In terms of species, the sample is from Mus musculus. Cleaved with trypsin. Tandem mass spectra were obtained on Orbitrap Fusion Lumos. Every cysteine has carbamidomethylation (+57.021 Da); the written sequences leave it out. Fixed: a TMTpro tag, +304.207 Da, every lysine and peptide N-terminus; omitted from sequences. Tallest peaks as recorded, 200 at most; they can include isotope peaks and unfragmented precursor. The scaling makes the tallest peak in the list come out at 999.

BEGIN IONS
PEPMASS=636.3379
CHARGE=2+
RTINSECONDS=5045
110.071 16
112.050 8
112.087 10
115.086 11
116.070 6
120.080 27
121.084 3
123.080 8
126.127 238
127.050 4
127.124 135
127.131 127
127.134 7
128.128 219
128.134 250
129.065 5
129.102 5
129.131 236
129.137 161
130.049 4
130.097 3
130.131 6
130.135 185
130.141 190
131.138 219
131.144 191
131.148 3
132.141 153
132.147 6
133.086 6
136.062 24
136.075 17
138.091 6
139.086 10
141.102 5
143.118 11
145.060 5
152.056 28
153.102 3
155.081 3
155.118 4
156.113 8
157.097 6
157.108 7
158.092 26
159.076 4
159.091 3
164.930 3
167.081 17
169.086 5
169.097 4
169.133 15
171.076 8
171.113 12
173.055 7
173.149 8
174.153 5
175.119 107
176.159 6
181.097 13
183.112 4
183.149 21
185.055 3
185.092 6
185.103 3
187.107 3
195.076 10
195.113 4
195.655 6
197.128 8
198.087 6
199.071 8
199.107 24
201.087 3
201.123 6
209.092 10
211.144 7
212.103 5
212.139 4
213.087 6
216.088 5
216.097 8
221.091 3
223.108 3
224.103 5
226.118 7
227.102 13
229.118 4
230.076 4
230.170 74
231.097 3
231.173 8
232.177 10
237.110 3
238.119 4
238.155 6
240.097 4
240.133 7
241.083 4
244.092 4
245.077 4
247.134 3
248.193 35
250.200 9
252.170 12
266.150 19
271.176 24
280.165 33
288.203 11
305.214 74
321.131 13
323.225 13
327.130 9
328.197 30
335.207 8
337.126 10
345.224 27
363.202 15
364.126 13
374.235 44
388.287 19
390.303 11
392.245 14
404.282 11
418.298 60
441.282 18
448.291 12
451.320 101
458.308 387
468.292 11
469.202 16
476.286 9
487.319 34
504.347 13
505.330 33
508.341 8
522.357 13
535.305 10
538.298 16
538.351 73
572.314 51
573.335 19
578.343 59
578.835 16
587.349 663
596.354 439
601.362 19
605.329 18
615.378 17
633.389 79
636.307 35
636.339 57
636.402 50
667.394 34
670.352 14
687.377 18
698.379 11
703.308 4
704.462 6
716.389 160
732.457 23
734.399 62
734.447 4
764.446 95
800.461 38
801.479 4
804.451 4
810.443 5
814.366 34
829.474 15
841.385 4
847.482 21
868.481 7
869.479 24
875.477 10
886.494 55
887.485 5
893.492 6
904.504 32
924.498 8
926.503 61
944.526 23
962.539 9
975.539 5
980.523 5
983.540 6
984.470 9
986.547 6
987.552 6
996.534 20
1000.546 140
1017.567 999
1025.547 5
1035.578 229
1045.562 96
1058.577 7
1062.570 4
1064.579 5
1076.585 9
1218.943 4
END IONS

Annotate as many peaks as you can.
ion	m/z
y1+	175.119
y2+	288.203
y3+	345.224
y4+	458.308
y5+	573.335
y6+	687.377
y7+	800.461
b4+	814.366
b6+	984.470
y1-H2O+	157.108
y1-NH3+	158.092
y2-NH3+	271.176
y3-NH3+	328.197
y4-NH3+	441.282
y6-NH3+	670.352
b2-H3PO4+	487.319
b3-H3PO4+	601.362
b4-H3PO4+	716.389
b5-H3PO4+	829.474
b6-H3PO4+	886.494
precursor-H3PO4++	587.349
precursor++	636.339
immonium R-NH3	112.087
cleaved tag	305.214
tag reporter	126.127
tag reporter	127.124
tag reporter	127.131
tag reporter	127.134
tag reporter	128.128
tag reporter	128.134
tag reporter	129.131
tag reporter	129.137
tag reporter	130.131
tag reporter	130.135
tag reporter	130.141
tag reporter	131.138
tag reporter	131.144
tag reporter	131.148
tag reporter	132.141
tag reporter	132.147

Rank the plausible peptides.
S[Phospho]LNDLGLR
Probability correct: 99%

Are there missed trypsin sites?
No site was missed.

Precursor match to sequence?
The m/z should be 636.3376 in theory, so the error is +0.4 ppm.

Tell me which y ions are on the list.
y1, y2, y3, y4, y5, y6 and y7.